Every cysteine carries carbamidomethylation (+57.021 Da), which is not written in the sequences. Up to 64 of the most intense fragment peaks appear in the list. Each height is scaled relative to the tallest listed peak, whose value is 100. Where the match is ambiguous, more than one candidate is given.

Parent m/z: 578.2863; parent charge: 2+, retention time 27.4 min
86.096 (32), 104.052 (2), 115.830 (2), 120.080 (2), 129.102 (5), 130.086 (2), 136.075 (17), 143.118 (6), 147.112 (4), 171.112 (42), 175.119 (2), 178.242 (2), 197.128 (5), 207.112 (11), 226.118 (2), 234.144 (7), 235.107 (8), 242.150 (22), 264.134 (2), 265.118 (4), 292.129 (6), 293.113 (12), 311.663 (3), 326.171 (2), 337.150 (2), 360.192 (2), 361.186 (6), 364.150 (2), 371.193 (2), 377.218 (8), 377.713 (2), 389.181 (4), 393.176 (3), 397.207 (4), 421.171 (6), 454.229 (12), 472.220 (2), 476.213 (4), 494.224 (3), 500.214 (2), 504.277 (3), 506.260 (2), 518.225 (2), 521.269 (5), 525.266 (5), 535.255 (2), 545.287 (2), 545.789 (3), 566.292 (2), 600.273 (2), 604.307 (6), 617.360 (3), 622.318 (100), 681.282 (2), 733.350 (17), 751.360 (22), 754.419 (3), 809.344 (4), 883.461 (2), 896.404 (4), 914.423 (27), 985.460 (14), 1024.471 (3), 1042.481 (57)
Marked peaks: 86.096 -> immonium L/I; 129.102 -> y1-18; 130.086 -> y1-17; 136.075 -> immonium Y; 143.118 -> a2; 147.112 -> y1; 171.112 -> b2; 207.112 -> AY-28 internal; 226.118 -> PAG internal; 234.144 -> y2; 235.107 -> AY internal; 242.150 -> b3; 265.118 -> YE-28 internal; 292.129 -> GAY internal; 293.113 -> YE internal; 311.663 -> y6^2; 364.150 -> AYE internal; 389.181 -> PAGY internal; 397.207 -> y3; 421.171 -> GAYE internal; 454.229 -> y4; 476.213 -> PAGYS internal; 525.266 -> y5; 604.307 -> y6-18; 622.318 -> y6; 733.350 -> y7-18; 751.360 -> y7; 914.423 -> y8; 985.460 -> y9; 1024.471 -> y10-18; 1042.481 -> y10
Candidates, best first:
* IGAYEPAGYSK (prob. 0.99)
Modifications: none
Monoisotopic mass: 1154.5608 Da
Mass error: -2.4 ppm
Intensity explained: 84%
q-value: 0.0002
Stretches of unproven order: none
Probably co-isolated: ISAEHLSIER (2+, m/z 577.81): 175.119 -> y1; 504.277 -> y4; 617.360 -> y5; 754.419 -> y6; 883.461 -> y7

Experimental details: Organism of origin: Prevotella intermedia ATCC 25611 = DSM 20706. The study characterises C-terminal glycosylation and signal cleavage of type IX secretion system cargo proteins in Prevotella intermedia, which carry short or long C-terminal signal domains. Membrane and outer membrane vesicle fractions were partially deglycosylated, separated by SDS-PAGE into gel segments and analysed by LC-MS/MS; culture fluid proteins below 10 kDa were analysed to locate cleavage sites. The sample was digested using trypsin. The mass spectrometer used was Orbitrap Fusion Lumos, with HCD as the fragmentation method.